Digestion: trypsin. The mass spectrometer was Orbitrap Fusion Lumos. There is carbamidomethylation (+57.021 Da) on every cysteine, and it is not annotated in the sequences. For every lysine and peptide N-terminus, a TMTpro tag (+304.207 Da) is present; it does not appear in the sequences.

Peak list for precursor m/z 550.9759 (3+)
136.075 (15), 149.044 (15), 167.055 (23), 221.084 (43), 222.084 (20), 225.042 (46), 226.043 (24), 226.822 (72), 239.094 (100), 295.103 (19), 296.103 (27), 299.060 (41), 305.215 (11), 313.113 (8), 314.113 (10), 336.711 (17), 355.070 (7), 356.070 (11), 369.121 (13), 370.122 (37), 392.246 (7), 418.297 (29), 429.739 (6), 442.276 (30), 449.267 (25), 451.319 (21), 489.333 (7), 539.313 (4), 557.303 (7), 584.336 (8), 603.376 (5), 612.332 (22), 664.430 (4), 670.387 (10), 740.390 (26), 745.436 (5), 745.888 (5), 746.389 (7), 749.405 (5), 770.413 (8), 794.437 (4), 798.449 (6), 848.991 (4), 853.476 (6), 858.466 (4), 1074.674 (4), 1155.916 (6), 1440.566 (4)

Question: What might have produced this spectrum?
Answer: SGYQLQLDGPLR - 99%

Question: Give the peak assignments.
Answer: {"y4": 442.276, "y5": 557.303, "y6": 670.387, "y7": 798.449, "b1": 392.246, "b2": 449.267, "b3": 612.332, "b4": 740.390, "b5": 853.476, "a3": 584.336, "imm. Y": 136.075, "intact tag": 305.215}

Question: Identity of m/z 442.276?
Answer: The ion y4 gives the peak at m/z 442.276; it corresponds to the last 4 residues (GPLR), charge 1+.

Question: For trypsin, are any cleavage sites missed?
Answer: It has none.